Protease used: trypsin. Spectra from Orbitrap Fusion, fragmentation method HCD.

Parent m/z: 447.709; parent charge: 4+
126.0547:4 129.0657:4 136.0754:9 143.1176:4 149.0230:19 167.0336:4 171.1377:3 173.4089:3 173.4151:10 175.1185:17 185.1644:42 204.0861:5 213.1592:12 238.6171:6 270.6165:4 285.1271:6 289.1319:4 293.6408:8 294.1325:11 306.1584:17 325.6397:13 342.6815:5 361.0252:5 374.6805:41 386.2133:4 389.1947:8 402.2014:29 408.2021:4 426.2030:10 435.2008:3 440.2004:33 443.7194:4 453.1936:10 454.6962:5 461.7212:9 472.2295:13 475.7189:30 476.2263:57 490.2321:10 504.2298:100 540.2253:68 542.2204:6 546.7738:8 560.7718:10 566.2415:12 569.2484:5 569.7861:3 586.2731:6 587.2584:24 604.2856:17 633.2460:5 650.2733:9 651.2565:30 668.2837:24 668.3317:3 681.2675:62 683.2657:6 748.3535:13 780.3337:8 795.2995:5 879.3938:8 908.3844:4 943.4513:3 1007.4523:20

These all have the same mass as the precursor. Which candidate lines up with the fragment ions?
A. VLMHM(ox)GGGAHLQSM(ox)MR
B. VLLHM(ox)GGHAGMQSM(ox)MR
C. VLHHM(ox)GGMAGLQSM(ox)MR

Best fit: C
In terms of matched b and y ions, the counts are 11 for A, 9 for B and 15 for C.

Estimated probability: 95%
Matched peaks:
m/z 129.07: internal AG
m/z 175.12: y1
m/z 185.16: a2
m/z 213.16: b2
m/z 238.62: y4-CH4SO++
m/z 270.62: y4++
m/z 289.13: y2-NH3
m/z 306.16: y2
m/z 325.64: y5-H2O++
m/z 374.68: b7++
m/z 389.19: y3-CH4SO
m/z 440.20: b8++
m/z 453.19: y3
m/z 475.72: b9++
m/z 476.23: y4-CH4SO
m/z 504.23: b10++
m/z 540.23: y4
m/z 560.77: b11++
m/z 569.25: y11-NH3++
m/z 604.29: y5-CH4SO
m/z 650.27: y5-H2O
m/z 651.26: y5-NH3
m/z 668.28: y5
m/z 748.35: b7
m/z 879.39: b8
m/z 943.45: b10-CH4SO
m/z 1007.45: b10